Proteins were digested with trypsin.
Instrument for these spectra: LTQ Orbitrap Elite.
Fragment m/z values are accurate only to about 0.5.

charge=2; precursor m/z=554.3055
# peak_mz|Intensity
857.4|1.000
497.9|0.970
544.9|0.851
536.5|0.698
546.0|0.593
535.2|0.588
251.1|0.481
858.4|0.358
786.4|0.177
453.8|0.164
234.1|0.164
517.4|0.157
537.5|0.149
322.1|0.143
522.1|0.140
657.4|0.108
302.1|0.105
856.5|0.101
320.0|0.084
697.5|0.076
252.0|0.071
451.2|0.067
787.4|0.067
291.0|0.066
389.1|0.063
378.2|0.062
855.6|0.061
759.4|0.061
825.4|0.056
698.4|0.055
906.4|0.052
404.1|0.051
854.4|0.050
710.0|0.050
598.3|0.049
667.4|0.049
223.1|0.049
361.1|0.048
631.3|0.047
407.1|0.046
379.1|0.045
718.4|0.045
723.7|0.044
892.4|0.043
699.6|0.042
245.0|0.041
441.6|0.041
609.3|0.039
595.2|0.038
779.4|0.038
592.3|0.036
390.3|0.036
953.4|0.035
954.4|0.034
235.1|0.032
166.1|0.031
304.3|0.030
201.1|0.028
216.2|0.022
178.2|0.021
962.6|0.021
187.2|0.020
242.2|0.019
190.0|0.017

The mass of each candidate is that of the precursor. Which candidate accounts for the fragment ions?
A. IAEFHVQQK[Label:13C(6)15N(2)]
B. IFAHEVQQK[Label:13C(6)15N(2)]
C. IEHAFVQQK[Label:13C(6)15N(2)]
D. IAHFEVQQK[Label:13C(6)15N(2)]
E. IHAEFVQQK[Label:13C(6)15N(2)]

Chosen: E (IHAEFVQQK[Label:13C(6)15N(2)]).

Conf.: 99%
What each peak is:
ion	m/z
a2	223.1
b2-NH3	234.1
b2	251.1
b3-H2O	304.3
b3	322.1
b4	451.2
y8++	497.9
p-H2O++	544.9
b5	598.3
y5	657.4
y6	786.4
y6 isotope	787.4
b7	825.4
y7	857.4
y7 isotope	858.4
b8	953.4